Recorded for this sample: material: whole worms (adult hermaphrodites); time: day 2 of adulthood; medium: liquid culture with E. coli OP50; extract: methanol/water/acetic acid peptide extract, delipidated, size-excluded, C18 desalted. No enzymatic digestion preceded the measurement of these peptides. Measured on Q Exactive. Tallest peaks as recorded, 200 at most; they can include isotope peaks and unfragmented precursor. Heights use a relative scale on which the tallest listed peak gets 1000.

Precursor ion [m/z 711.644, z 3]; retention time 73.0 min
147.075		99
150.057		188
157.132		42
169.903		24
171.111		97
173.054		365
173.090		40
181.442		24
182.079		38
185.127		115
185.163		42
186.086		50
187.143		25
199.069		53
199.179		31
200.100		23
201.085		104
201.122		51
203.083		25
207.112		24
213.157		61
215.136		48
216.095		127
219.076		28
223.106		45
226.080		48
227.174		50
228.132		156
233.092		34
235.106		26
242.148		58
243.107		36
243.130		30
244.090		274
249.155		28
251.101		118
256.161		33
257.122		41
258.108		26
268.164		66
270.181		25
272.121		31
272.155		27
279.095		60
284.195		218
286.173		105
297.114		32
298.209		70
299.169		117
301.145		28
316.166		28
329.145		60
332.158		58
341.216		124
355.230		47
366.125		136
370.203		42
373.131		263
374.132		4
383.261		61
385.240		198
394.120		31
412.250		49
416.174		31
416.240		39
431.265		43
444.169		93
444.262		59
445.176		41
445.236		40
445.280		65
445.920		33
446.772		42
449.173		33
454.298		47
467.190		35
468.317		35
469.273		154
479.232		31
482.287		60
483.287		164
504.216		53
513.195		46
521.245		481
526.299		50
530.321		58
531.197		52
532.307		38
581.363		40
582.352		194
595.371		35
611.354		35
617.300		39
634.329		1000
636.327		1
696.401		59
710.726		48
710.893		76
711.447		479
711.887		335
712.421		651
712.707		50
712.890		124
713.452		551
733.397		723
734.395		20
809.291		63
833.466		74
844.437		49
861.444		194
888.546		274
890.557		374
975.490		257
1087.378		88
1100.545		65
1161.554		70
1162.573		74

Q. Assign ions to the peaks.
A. 150.057 y1+, 173.054 b2+, 173.090 int AE-CO, 185.163 int VI-CO, 186.086 int AN, 201.085 int AE, 213.157 int VI, 216.095 a3+, 226.080 b3-H2O+, 228.132 int QV, 233.092 y2-H2O+, 243.107 int NQ, 244.090 b3+, 251.101 y2+, 258.108 int GAE, 272.121 int AEA, 279.095 int YD, 329.145 int GAEA, 341.216 int QVI, 366.125 int SYD, 373.131 b4+, 374.132 b4+ M+1, 394.120 int DYD, 416.174 a5+, 444.169 b5+, 445.176 b5+ M+1, 504.216 y4-NH3+, 513.195 b6-H2O+, 521.245 y4+, 531.197 b6+, 617.300 y5-NH3+, 634.329 y5+, 733.397 y6+, 734.395 y6+ M+1, 809.291 b8+, 844.437 y7-NH3+, 861.444 y7+, 975.490 y8+, 1087.378 b10+, 1161.554 y10+

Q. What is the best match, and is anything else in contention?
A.
1. DGAEASYDYDANQVIRNTM [99%]

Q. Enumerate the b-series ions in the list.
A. b2, b3, b4, b5, b6, b8 and b10.

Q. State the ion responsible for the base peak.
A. m/z 634.329: y5+, the last 5 residues (IRNTM), charge 1+.

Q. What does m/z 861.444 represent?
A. m/z 861.444, ion y7+, the last 7 residues (QVIRNTM), charge 1+.

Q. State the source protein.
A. CalciTonin/Diuretic Hormone 31 (ctdh-1, Q23455), residues 45 to 63.